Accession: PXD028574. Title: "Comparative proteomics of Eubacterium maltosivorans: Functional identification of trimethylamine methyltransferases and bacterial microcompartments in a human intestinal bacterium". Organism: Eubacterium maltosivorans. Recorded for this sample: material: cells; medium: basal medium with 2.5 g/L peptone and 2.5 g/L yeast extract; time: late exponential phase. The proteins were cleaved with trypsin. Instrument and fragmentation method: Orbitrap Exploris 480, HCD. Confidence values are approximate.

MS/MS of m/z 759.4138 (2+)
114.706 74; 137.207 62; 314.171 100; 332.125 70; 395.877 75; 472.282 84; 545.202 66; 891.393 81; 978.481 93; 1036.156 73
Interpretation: AIEILVDYEPSLR
Match confidence: 90%
Modifications: none
Mass error: -0.4 ppm
Intensity explained: 36%
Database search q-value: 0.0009
Taxon: Eubacterium maltosivorans
Precursor neutral mass: 1516.813 Da
Residues the ladder does not order: A1-E3, V6-E9, P10-R13
Peak assignments:
314.171: b3
978.481: y8
472.282: y4